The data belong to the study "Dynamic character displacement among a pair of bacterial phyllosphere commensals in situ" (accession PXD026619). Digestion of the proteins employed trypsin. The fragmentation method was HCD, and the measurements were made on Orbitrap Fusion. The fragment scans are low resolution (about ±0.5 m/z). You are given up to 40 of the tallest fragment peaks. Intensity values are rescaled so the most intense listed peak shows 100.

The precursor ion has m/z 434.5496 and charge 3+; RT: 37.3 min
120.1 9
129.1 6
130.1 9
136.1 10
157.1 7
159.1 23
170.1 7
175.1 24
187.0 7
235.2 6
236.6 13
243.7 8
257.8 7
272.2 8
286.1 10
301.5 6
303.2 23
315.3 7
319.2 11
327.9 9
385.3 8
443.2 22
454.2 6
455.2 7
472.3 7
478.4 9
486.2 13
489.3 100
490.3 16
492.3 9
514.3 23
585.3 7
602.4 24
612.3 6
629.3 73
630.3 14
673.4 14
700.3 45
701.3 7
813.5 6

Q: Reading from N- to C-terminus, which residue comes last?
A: Arginine (R).

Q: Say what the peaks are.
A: y1 +R (175.1), y2 +Q (303.2), y3 +W (489.3), y4 +L (602.4), y5 +A (673.4), b2 +DR (272.2), b4 +GN (443.2), b5 +A (514.3), b5(2+) (257.8), b6 +D (629.3), b6(2+) (315.3), b7 +A (700.3), b8 +L (813.5), y1-18 (157.1), y2-17 (286.1), y3-17 (472.3), y8-18(2+) (478.4), b6-17 (612.3), imm W (159.1), y3 iso1 (490.3), b6 iso1 (630.3), b7 iso1 (701.3)

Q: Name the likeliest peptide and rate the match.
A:
* DRGNADALWQR 0.99

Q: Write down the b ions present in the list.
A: b2, b4, b5, b6, b7 and b8.

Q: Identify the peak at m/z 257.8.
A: m/z: 257.8 | Ion: b5(2+) | Description: the first 5 residues (DRGNA), charge 2+